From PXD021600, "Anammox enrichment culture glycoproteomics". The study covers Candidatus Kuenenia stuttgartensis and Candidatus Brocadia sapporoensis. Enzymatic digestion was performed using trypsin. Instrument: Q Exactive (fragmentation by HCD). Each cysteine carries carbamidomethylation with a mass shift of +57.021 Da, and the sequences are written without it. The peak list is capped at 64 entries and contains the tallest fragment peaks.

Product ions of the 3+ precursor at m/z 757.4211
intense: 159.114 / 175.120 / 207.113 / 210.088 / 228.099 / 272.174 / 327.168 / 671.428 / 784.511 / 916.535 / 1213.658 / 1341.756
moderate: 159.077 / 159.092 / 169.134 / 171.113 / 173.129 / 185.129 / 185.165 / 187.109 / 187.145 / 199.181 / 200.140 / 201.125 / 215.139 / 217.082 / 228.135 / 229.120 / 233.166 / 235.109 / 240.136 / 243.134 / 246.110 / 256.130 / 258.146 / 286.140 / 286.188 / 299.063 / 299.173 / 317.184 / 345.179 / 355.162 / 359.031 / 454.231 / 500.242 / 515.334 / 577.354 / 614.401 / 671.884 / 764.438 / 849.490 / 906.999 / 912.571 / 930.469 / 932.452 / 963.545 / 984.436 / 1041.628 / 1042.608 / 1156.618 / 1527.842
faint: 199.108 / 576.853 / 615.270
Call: ASSVLDGLSVKGDEQIGVNIVR(me)
Chance of being right: 0.25
Other contenders: another sequence or form (0.75)
Neutral mass: 2269.241 Da
Ion assignments: 671.428 is y(6) | 1213.658 is y(11) | 228.099 is b(3)-H2O | 1341.756 is y(12) | 327.168 is b(4)-H2O | 784.511 is y(7) | 159.114 is internal-SV-CO | 286.140 is internal-LDG | 515.334 is y(4) | 906.999 is y(17)²⁺ | 187.109 is internal-SV | 849.490 is y(16)²⁺ | 201.125 is internal-LS | 764.438 is y(14)²⁺ | 299.173 is internal-QIG | 912.571 is y(8) | 258.146 is internal-GLS | 963.545 is y(18)²⁺ | 229.120 is internal-LD | 240.136 is internal-GLS-H2O | 246.110 is b(3) | 159.077 is b(2) | 200.140 is internal-NI-CO | 614.401 is y(5) | 171.113 is internal-GL | 173.129 is internal-LS-CO | 317.184 is a(4) | 345.179 is b(4) | 228.135 is internal-NI | 1527.842 is y(14)